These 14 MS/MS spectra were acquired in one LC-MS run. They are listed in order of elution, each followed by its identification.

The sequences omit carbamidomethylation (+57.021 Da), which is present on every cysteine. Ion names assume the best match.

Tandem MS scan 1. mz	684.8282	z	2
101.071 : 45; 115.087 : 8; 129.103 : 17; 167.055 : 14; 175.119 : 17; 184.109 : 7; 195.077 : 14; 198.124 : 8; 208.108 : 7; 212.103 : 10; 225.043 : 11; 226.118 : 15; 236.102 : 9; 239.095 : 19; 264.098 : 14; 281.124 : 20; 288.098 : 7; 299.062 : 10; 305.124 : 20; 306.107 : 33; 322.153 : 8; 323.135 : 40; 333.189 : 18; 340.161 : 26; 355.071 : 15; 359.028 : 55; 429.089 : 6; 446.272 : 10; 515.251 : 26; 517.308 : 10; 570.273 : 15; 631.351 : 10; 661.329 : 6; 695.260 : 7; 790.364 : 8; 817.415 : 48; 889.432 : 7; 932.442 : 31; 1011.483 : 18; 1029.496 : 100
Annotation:
175.119,y1
333.189,y3
446.272,y4
517.308,y5
631.351,y6
817.415,y8
932.442,y9
1029.496,y10
515.251,y10²⁺
212.103,b2
340.161,b3
1011.483,y10-H2O
570.273,y11-H2O²⁺
195.077,b2-NH3
322.153,b3-H2O
323.135,b3-NH3
184.109,a2
198.124,int(PQ-CO)
226.118,int(PQ)
101.071,immonium Q
Peptide call: NPQPN(+0.98)GENAISAR, very strong
PTMs: deamidation on N5 | Chemical formula: C55H89N19O22 | Calculated monoisotopic mass: 1367.6430 Da | Precursor error: -0.8 ppm

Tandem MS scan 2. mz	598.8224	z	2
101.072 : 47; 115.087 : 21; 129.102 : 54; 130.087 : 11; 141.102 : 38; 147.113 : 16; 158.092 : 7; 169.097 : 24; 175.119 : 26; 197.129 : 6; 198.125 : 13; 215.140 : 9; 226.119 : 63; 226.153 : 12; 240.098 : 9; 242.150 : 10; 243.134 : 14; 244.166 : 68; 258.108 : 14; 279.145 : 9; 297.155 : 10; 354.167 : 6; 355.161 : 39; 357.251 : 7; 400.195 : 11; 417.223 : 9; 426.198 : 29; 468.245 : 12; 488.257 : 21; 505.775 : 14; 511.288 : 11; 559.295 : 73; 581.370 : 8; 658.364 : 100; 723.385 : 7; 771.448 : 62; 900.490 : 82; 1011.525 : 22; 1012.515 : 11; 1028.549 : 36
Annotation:
175.119,y1
417.223,y3
488.257,y4
559.295,y5
658.364,y6
771.448,y7
900.490,y8
1028.549,y9
169.097,b2
297.155,b3
426.198,b4
158.092,y1-NH3
400.195,y3-NH3
1011.525,y9-NH3
505.775,y9-H2O²⁺
279.145,b3-H2O
141.102,a2
198.125,int(PQ-CO)
215.140,int(EI-CO)
226.119,int(PQ)
240.098,int(QE-H2O)
242.150,int(VAA)
243.134,int(EI)
258.108,int(QE)
355.161,int(PQE)
468.245,int(PQEI)
101.072,immonium Q
Peptide call: APQEIVAANQR, very strong
PTMs: none | Chemical formula: C50H85N17O17 | Calculated monoisotopic mass: 1195.6309 Da | Precursor error: -0.6 ppm

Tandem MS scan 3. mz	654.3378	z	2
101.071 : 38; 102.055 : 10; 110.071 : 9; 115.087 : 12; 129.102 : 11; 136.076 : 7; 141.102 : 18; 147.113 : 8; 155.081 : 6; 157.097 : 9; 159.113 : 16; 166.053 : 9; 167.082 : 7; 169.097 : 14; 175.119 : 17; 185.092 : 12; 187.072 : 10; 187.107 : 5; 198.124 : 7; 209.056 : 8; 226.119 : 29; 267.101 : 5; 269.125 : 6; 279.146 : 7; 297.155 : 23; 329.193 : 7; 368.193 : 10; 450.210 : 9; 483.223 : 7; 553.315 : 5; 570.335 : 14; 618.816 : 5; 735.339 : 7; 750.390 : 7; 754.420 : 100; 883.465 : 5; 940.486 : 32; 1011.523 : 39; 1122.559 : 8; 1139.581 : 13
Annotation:
175.119,y1
570.335,y6
754.420,y8
883.465,y9
940.486,y10
1011.523,y11
1139.581,y12
618.816,y13²⁺
169.097,b2
297.155,b3
368.193,b4
553.315,y6-NH3
1122.559,y12-NH3
279.146,b3-H2O
141.102,a2
155.081,int(PG)
157.097,int(PS-CO)
167.082,int(PS-H2O)
185.092,int(PS)
187.072,int(GE)
198.124,int(PQ-CO)
226.119,int(PQ)
483.223,int(PQAGE)
101.071,immonium Q
102.055,immonium E
Peptide call: APQAGEPSPGLGAR, very strong
PTMs: none | Chemical formula: C55H90N18O19 | Calculated monoisotopic mass: 1306.6630 Da | Precursor error: -1.5 ppm

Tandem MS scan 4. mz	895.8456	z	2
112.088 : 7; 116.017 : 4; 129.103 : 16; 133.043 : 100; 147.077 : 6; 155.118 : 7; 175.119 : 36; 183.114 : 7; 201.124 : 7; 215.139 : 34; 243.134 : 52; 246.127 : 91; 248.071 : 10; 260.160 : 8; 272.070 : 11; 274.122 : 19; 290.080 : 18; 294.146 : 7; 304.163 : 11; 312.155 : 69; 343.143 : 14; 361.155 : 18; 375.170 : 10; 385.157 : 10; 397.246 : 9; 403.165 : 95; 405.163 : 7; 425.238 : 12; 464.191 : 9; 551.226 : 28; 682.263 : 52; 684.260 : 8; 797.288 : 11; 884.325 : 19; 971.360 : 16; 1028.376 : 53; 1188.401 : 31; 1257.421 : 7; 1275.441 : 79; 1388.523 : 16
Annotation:
175.119,y1
304.163,y2
464.191,y3
551.226,y4
682.263,y5
797.288,y6
884.325,y7
971.360,y8
1028.376,y9
1188.401,y10
1275.441,y11
1388.523,y12
243.134,b2
403.165,b3
1257.421,y11-H2O
385.157,b3-H2O
215.139,a2
375.170,a3
183.114,int(IS-H2O)
201.124,int(IS)
246.127,int(CI-CO)
248.071,int(SC)
272.070,int(EC-H2O)
274.122,int(CI)
290.080,int(EC)
343.143,int(CIS-H2O)
361.155,int(CIS)
112.088,immonium R-NH3
133.043,immonium C(cam)
Peptide call: LECISCGSSDMSCER, very strong
PTMs: only the fixed ones | Chemical formula: C66H111N21O29S4 | Calculated monoisotopic mass: 1789.6739 Da | Precursor error: +1.5 ppm

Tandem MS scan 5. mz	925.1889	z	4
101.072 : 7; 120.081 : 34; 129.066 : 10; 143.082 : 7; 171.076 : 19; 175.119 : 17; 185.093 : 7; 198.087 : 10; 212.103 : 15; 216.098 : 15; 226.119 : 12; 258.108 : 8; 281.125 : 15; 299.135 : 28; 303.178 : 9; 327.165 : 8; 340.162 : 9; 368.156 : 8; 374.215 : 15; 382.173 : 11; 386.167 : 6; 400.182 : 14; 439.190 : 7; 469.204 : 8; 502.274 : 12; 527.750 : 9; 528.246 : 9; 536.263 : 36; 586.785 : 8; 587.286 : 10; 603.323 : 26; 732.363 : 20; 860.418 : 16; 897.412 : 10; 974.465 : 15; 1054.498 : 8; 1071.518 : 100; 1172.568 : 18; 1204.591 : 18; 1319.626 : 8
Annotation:
175.119,y1
303.178,y2
374.215,y3
502.274,y4
603.323,y5
732.363,y6
860.418,y7
974.465,y8
1071.518,y9
536.263,y9²⁺
1172.568,y10
586.785,y10²⁺
1319.626,y11
129.066,b2
216.098,b3
897.412,b10
1204.591,b13
1054.498,y9-NH3
527.750,y9-NH3²⁺
198.087,b3-H2O
299.135,b4-H2O
386.167,b5-H2O
528.246,b7-H2O
101.072,a2
143.082,int(AA)
185.093,int(PS)
212.103,int(PN)
226.119,int(PQ)
258.108,int(QE)
327.165,int(PQT)
340.162,int(PNQ)
400.182,int(TPSN)
469.204,int(PNQE)
120.081,immonium F
587.286,y10²⁺ iso1
Peptide call: GASTSAAVDHPPLPQTSSSTPSNTSFTPNQETQAQR, strong
PTMs: none | Chemical formula: C153H241N47O60 | Calculated monoisotopic mass: 3696.7252 Da | Precursor error: +0.4 ppm

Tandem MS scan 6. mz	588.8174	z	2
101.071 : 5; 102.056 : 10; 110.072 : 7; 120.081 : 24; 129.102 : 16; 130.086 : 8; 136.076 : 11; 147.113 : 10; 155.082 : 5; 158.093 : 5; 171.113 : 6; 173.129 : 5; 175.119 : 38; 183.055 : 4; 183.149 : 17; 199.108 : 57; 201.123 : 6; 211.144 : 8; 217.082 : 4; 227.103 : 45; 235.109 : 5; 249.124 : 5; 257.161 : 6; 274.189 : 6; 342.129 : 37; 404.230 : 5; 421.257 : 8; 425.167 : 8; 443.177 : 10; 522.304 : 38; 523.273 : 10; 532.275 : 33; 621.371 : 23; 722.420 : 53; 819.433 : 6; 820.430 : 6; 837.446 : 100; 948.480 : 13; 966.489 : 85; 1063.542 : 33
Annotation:
175.119,y1
274.189,y2
421.257,y3
522.304,y4
621.371,y5
722.420,y6
837.446,y7
966.489,y8
1063.542,y9
532.275,y9²⁺
211.144,b2
158.093,y1-NH3
257.161,y2-NH3
404.230,y3-NH3
819.433,y7-H2O
948.480,y8-H2O
523.273,y9-H2O²⁺
183.149,a2
173.129,int(TV-CO)
199.108,int(PE-CO)
201.123,int(TV)
217.082,int(DT)
227.103,int(PE)
249.124,int(TF)
342.129,int(PED)
443.177,int(PEDT)
102.056,immonium E
120.081,immonium F
820.430,y7-H2O iso1
Peptide call: IPEDTVTFVR, very strong
PTMs: none | Chemical formula: C53H85N13O17 | Calculated monoisotopic mass: 1175.6186 Da | Precursor error: +1.4 ppm

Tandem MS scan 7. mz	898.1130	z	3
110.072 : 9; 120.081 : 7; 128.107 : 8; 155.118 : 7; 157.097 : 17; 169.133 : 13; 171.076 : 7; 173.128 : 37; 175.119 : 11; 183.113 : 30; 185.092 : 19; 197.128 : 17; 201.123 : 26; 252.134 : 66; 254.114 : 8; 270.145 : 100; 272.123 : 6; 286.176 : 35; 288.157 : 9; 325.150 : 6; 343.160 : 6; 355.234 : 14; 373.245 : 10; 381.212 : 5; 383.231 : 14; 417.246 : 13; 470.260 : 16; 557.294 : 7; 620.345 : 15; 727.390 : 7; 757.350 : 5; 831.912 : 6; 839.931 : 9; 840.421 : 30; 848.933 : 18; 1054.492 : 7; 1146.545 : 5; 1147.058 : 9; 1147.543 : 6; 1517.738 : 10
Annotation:
286.176,y3
470.260,y5
557.294,y6
1517.738,y16
1054.492,y22²⁺
1146.545,y24²⁺
201.123,b2
288.157,b3
183.113,b2-H2O
270.145,b3-H2O
383.231,b4-H2O
173.128,a2
157.097,int(PS-CO)
169.133,int(PV-CO)
185.092,int(PS)
197.128,int(PV)
254.114,int(SPS-H2O)
272.123,int(SPS)
343.160,int(PSSA)
381.212,int(PSPV)
110.072,immonium H
120.081,immonium F
Peptide call: VTSIPSPSSAFTPAHATTSSHASPSPVA, strong
PTMs: none | Chemical formula: C117H182N32O41 | Calculated monoisotopic mass: 2691.3140 Da | Precursor error: +1.2 ppm

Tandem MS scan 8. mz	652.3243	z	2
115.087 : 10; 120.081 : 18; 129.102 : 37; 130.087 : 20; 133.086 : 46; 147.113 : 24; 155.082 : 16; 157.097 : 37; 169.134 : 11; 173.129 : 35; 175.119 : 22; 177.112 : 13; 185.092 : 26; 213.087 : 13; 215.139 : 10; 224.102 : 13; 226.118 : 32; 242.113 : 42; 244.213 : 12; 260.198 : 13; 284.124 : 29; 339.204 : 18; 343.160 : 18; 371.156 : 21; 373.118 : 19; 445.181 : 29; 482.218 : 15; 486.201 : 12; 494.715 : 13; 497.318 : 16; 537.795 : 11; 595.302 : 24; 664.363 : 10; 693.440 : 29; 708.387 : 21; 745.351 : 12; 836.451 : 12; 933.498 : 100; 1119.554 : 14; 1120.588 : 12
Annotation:
175.119,y1
482.218,y3
595.302,y4
708.387,y5
836.451,y6
933.498,y7
1119.554,y9
185.092,b2
242.113,b3
371.156,b4
224.102,b3-H2O
157.097,a2
343.160,a4
155.082,int(PG)
226.118,int(PQ)
284.124,int(PGE)
339.204,int(PQI)
120.081,immonium F
Peptide call: SPGEPQIIFCR, very strong
PTMs: only the fixed ones | Chemical formula: C57H90N16O17S | Calculated monoisotopic mass: 1302.6391 Da | Precursor error: -3.8 ppm

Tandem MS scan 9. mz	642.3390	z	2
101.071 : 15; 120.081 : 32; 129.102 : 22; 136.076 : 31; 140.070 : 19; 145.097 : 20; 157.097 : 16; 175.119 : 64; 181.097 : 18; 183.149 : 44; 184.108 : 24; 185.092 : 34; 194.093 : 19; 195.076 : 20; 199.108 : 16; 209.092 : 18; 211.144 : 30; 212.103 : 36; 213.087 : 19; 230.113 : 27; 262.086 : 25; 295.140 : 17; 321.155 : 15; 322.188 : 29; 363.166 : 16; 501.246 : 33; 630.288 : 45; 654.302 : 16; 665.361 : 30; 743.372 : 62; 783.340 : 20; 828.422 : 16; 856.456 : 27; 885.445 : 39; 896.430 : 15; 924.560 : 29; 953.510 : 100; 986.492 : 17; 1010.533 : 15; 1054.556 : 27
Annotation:
175.119,y1
501.246,y3
630.288,y4
743.372,y5
856.456,y6
953.510,y7
1054.556,y8
230.113,b2
321.155,y2-NH3
212.103,b2-H2O
213.087,b2-NH3
101.071,a1
181.097,int(TP-H2O)
183.149,int(PL-CO)
199.108,int(TP)
211.144,int(PL)
136.076,immonium Y
Peptide call: QTTPLIEYYR, strong
PTMs: none | Chemical formula: C59H90N14O18 | Calculated monoisotopic mass: 1282.6558 Da | Precursor error: +6.0 ppm

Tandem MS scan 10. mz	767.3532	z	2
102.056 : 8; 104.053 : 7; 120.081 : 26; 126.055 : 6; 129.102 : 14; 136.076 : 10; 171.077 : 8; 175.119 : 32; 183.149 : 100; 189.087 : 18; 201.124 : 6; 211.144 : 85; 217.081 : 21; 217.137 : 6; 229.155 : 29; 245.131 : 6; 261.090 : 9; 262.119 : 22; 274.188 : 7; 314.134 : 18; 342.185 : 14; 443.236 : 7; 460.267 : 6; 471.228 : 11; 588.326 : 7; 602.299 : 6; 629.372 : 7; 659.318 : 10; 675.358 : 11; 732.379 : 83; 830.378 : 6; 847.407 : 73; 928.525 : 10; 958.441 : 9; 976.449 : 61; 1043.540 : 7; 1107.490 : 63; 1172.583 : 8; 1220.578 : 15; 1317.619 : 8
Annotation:
175.119,y1
274.188,y2
460.267,y3
588.326,y5
675.358,y6
732.379,y7
847.407,y8
976.449,y9
1107.490,y10
1220.578,y11
1317.619,y12
659.318,y12²⁺
217.081,b2
314.134,b3
443.236,y3-NH3
830.378,y8-NH3
958.441,y9-H2O
189.087,a2
183.149,int(PL-CO)
211.144,int(PL)
217.137,int(LM-CO)
245.131,int(LM)
261.090,int(ME)
342.185,int(PLM)
471.228,int(EPLM)
102.056,immonium E
104.053,immonium M
Peptide call: SEPLMEN(+0.98)GSGAWVR, very strong
PTMs: deamidation on N7 | Chemical formula: C65H100N18O23S | Calculated monoisotopic mass: 1532.6929 Da | Precursor error: -0.7 ppm

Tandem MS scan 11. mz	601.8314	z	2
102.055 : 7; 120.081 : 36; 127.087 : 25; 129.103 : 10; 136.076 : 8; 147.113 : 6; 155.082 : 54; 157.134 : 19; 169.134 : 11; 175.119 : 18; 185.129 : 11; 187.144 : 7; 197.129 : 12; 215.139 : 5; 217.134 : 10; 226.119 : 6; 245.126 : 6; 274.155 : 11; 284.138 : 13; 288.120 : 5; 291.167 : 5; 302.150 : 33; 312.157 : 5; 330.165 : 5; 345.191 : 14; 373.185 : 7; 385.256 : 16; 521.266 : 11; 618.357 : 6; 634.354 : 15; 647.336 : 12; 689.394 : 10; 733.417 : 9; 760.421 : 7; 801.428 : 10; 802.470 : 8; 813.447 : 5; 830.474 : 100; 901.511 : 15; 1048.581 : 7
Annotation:
175.119,y1
521.266,y5
634.354,y6
733.417,y7
830.474,y8
901.511,y9
1048.581,y10
155.082,b2
302.150,b3
373.185,b4
245.126,y2-NH3
345.191,y3-H2O
813.447,y8-NH3
284.138,b3-H2O
127.087,a2
274.155,a3
169.134,int(PV-CO)
197.129,int(PV)
120.081,immonium F
Peptide call: GPFAPVLSATSR, very strong
PTMs: none | Chemical formula: C54H87N15O16 | Calculated monoisotopic mass: 1201.6455 Da | Precursor error: +2.3 ppm

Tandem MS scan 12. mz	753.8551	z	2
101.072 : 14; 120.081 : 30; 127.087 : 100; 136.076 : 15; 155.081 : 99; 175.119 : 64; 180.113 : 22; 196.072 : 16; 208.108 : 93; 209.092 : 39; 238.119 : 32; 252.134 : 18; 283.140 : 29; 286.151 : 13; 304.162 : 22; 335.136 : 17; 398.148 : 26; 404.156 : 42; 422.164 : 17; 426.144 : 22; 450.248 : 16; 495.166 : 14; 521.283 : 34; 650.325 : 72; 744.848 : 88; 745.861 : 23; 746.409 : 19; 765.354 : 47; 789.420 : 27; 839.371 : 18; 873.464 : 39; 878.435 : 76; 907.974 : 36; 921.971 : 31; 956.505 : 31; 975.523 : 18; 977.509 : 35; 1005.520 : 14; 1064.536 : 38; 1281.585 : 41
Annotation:
175.119,y1
450.248,y3
521.283,y4
650.325,y5
765.354,y6
878.435,y7
977.509,y8
1064.536,y9
1281.585,y11
283.140,b3
286.151,y2-NH3
208.108,b2-H2O
209.092,b2-NH3
426.144,b4-NH3
839.371,b8-H2O
101.072,a1
744.848,p-H2O²⁺
127.087,int(PG-CO)
155.081,int(PG)
120.081,immonium F
Peptide call: QPGCSVLDEAFQR, very strong
PTMs: only the fixed ones | Chemical formula: C63H99N19O22S | Calculated monoisotopic mass: 1505.6933 Da | Precursor error: +1.6 ppm

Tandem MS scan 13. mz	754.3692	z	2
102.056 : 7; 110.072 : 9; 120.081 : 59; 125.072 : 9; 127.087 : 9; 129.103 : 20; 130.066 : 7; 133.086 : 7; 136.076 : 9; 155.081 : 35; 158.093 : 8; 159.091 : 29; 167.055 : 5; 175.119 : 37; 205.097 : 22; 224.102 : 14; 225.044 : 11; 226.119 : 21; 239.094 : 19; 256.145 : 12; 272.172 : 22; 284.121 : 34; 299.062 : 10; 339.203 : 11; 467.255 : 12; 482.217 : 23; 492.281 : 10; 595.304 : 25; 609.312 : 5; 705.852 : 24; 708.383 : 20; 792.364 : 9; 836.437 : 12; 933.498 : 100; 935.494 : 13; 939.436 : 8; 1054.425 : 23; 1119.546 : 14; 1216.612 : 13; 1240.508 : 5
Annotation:
175.119,y1
482.217,y3
595.304,y4
708.383,y5
836.437,y6
933.498,y7
467.255,y7²⁺
1119.546,y9
1216.612,y10
205.097,b2
158.093,y1-NH3
127.087,int(PG-CO)
155.081,int(PG)
226.119,int(PQ)
339.203,int(PQI)
102.056,immonium E
120.081,immonium F
Peptide call: FGSPGEPQIIFCR, very strong
PTMs: only the fixed ones | Chemical formula: C68H102N18O19S | Calculated monoisotopic mass: 1506.7289 Da | Precursor error: -3.4 ppm

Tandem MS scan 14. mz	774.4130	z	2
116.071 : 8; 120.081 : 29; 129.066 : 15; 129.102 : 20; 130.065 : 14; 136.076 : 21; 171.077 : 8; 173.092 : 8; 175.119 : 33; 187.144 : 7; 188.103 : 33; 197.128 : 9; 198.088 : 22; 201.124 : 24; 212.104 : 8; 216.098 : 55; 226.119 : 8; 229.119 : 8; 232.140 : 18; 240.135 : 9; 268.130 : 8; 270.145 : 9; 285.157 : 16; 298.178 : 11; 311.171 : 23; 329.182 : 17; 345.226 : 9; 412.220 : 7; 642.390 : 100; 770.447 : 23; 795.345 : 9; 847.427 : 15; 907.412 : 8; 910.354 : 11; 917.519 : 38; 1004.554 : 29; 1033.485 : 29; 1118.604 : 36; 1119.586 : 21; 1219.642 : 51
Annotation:
175.119,y1
232.140,y2
345.226,y3
642.390,y6
770.447,y7
917.519,y8
1004.554,y9
1118.604,y10
1219.642,y11
216.098,b2
329.182,b3
198.088,b2-H2O
311.171,b3-H2O
412.220,b4-H2O
188.103,a2
201.124,int(SL)
226.119,int(QP)
298.178,int(PSL)
120.081,immonium F
Peptide call: NTLTNSFQPSLLGR, very strong
PTMs: none | Chemical formula: C67H110N20O22 | Calculated monoisotopic mass: 1546.8104 Da | Precursor error: +0.7 ppm

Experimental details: The analysed material came from Homo sapiens. Conditions of this sample: material: primary macrophages; treatment: influenza A virus infection (H3N2 Udorn); time: 6 h; extract: phosphopeptide enrichment (iron affinity); method: Q Exactive positive DDA top10 HCD, 110 min gradient. Fragmented by HCD.